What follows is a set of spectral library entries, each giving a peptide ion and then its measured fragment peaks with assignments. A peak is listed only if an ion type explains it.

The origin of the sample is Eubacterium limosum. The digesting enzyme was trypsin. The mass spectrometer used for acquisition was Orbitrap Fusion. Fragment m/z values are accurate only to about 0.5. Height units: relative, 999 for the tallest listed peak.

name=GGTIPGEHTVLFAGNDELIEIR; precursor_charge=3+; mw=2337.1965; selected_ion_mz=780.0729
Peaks
1210.6=45 b12 M+1
1209.7=71 b12
1130.6=60 y10 M+1
1129.6=138 y10
1082.9=366 b21 2+
1063.6=57 b11 M+1
1062.6=104 b11
1059.7=218 y9 M+1
1058.6=377 y9
1026.2=252 b20 2+
1017.3=83 b20-H2O 2+
1005.8=999 y18 2+
1002.6=64 y8 M+1
1001.6=114 y8
961.7=698 b19 2+
949.6=59 b10
905.3=298 b18 2+
895.9=53 b18-H2O 2+
888.5=53 y7 M+1
887.6=123 y7
848.7=144 b17 2+
772.4=117 y6
726.6=104 b15 2+
717.6=47 b15-H2O 2+
695.4=49 y12 2+
669.6=133 b14 2+
660.5=118 b14-H2O 2+
643.5=140 y5
641.0=291 b13 2+
639.0=142 y11 2+
632.1=310 b13-H2O 2+
605.5=102 b12 2+
596.6=109 b12-H2O 2+
565.5=100 y10 2+
530.4=203 y4
418.3=64 y3 M+1
417.3=361 y3
329.2=49 b4
288.2=111 y2
END
Estimated confidence: 0.99

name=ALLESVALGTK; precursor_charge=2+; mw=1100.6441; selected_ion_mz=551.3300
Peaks
918.5=283 y9 M+1
917.5=529 y9
805.5=151 y8 M+1
804.4=376 y8
676.2=128 y7 M+1
675.3=270 y7
613.3=105 b6
588.3=136 y6
542.4=999 p-H2O 2+
514.4=140 b5
489.2=327 y5
459.4=574 y9 2+
427.3=295 b4
418.3=120 y4
305.2=203 y3
298.1=99 b3
END
Estimated confidence: 0.99